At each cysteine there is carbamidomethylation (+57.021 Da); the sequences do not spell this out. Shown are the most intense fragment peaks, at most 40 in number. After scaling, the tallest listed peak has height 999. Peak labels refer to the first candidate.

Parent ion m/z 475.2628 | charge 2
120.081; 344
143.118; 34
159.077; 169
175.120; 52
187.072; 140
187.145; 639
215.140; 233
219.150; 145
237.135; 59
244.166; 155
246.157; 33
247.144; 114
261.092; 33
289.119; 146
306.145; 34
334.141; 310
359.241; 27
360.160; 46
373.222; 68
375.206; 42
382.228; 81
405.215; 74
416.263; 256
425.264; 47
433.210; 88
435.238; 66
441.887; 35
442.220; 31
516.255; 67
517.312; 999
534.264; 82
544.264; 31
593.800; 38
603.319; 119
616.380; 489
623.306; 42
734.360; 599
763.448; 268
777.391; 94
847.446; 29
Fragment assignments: F immonium 120.08, a2+ 159.08, y1+ 175.12, b2+ 187.07, int. FV-CO 219.15, y2+ 246.16, int. FV 247.14, a3+ 306.15, b3+ 334.14, y3+ 359.24, y7-H2O++ 373.22, y7++ 382.23, a4+ 405.22, y4+ 416.26, b4+ 433.21, y5+ 517.31, y6+ 616.38, y7+ 763.45
Suggested sequence: N[+0.9840]AFVTGIAR
ID confidence: 99%
PTMs: deamidation on N1
Formula: C42H68N12O13
Cleavages seen: 7 of 8
Observed mass: 948.511 Da
Probable second peptide in the scan: TLMEVMPK, charge 2, m/z 474.75; its peaks: b2+ 215.14, y2+ 244.17, y3+ 375.21, y5+ 603.32, y6+ 734.36, y7+ 847.45

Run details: Origin (species): Homo sapiens. Digest: trypsin. Precursor fragmentation: HCD.